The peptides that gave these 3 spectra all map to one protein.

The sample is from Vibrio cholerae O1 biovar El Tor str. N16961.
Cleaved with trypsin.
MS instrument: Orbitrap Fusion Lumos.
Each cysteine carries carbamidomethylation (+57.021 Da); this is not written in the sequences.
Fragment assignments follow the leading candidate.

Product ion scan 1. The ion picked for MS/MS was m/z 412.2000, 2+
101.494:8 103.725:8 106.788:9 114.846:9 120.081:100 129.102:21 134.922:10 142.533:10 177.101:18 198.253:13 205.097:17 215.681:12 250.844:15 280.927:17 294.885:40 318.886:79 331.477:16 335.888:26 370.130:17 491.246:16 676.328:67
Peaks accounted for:
y4: 491.246
y6: 676.328
b2: 205.097
y1-18: 129.102
a2: 177.101
immonium F: 120.081
Rank 1: FGQESQK
Conf.: probable, 95%

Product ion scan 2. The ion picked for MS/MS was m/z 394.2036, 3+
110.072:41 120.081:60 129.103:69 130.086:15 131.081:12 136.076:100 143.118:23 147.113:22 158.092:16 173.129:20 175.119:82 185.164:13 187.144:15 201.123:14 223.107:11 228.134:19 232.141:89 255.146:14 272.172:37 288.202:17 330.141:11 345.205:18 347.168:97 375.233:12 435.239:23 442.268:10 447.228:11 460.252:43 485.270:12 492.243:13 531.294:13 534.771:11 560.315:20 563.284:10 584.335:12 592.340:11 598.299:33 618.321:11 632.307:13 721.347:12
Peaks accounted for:
y1: 175.119
y2: 232.141
y3: 347.168
y4: 460.252
y5: 531.294
y6: 618.321
b4: 492.243
b5: 563.284
b7: 721.347
y1-17: 158.092
y3-17: 330.141
b6-18: 632.307
immonium F: 120.081
Rank 1: KTDFASALDGR
Conf.: confident, 99%

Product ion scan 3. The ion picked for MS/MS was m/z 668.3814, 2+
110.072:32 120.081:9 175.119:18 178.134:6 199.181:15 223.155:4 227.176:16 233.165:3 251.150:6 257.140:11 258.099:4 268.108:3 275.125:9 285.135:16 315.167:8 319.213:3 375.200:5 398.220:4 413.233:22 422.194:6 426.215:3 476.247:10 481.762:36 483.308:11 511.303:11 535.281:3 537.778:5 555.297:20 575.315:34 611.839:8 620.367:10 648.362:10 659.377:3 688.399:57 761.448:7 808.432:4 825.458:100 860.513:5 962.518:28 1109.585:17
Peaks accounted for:
y1: 175.119
y3: 375.200
y4: 476.247
y5: 575.315
y6: 688.399
y7: 825.458
y7^2+: 413.233
y8: 962.518
y8^2+: 481.762
y9: 1109.585
y9^2+: 555.297
y10^2+: 611.839
b2: 227.176
b4: 511.303
b5: 648.362
b6: 761.448
b7: 860.513
y7-17: 808.432
a2: 199.181
a4: 483.308
a5: 620.367
precursor-18^2+: 659.377
internal HI-28: 223.155
internal HI: 251.150
internal FH-28: 257.140
internal HH: 275.125
internal FH: 285.135
internal LFH: 398.220
internal FHH: 422.194
internal LFHH: 535.281
immonium H: 110.072
immonium F: 120.081
Rank 1: LLFHHIVTAER
Conf.: confident, 99%

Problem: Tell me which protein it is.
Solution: Transcriptional regulator, TetR family (VC_A0917, Q9KL32).

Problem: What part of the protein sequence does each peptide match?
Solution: KTDFASALDGR (63-73), LLFHHIVTAER (110-120), FGQESQK (140-146).

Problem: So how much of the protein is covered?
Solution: Coverage 18% (29/161 residues).